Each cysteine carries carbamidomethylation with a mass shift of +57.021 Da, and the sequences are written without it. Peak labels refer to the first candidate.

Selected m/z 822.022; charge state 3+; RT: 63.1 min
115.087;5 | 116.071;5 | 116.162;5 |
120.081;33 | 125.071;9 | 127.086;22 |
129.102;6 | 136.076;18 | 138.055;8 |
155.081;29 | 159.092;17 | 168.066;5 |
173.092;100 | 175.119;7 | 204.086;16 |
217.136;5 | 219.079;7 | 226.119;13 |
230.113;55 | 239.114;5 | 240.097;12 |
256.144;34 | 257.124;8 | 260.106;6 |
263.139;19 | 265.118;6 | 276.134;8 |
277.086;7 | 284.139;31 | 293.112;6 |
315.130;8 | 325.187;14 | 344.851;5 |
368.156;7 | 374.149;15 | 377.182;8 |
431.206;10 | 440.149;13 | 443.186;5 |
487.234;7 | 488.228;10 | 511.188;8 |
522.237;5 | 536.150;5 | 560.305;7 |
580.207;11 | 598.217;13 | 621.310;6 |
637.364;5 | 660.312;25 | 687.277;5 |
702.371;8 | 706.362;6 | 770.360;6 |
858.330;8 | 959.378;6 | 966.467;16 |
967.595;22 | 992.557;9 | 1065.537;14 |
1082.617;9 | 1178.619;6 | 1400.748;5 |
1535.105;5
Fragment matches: imm. F at 120.081, imm. Y at 136.076, y2-18 at 155.081, imm. W at 159.092, y2 at 173.092, y3 at 230.113, a2 at 265.118, b2 at 293.112, int(QGE) at 315.130, y4 at 377.182, int(PWF) at 431.206, b3 at 440.149, int(QGEQ) at 443.186, int(PWFG) at 488.228, b4 at 511.188, b5-18 at 580.207, b5 at 598.217, y6 at 660.312, b7 at 858.330, b8 at 959.378
Sequence: YEM[Oxidation]ASPYTFQGEQQQPWFGPG
Match probability: 99%
Calculated monoisotopic mass: 2463.0478 Da
Explained intensity: 48%
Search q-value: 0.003
Cleavage: one end was not made by the enzyme

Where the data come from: Sample conditions: organism: Brassica napus; material: rapeseed protein isolate; extract: alkaline extraction, acid precipitation, soluble at pH 7.2, ultrafiltration 3 kDa. The digestion used trypsin. Fragmentation by HCD; spectra measured on Orbitrap Exploris 480.